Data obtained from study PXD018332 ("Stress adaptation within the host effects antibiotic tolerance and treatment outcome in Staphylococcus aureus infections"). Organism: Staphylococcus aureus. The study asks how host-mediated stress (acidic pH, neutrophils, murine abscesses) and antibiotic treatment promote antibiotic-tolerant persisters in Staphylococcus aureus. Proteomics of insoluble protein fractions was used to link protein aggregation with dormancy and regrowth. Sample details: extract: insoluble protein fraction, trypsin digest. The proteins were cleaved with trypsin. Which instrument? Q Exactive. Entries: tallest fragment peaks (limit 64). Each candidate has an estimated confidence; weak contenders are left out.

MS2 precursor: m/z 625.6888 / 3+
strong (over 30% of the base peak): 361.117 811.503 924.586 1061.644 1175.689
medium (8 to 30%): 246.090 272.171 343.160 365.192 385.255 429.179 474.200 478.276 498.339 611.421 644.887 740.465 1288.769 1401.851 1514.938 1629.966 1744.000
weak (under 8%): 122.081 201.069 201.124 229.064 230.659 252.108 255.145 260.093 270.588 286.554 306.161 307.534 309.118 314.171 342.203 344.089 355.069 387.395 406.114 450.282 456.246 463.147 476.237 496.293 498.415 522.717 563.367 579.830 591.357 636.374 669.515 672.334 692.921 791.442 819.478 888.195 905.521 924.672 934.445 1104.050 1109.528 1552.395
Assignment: MNDLIINHIAELILPR, probability 99%
PTMs: none; Bonds covered: 14 of 15; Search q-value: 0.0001; Precursor neutral mass: 1874.045 Da; Residues the ladder does not order: P15-R16
Marked peaks: 272.171 = y2, 385.255 = y3, 498.339 = y4, 611.421 = y5, 740.465 = y6, 811.503 = y7, 924.586 = y8, 1061.644 = y9, 1175.689 = y10, 1288.769 = y11, 644.887 = y11++, 1401.851 = y12, 1514.938 = y13, 1629.966 = y14, 1744.000 = y15, 246.090 = b2, 361.117 = b3, 474.200 = b4, 476.237 = b8++, 255.145 = y2-NH3, 579.830 = y10-NH3++, 636.374 = y11-NH3++, 692.921 = y12-NH3++, 229.064 = b2-NH3, 344.089 = b3-NH3, 934.445 = b8-NH3, 252.108 = NH internal, 314.171 = IAE internal, 342.203 = DLI internal, 343.160 = NDL internal, 365.192 = INH internal, 456.246 = NDLI internal, 478.276 = IINH internal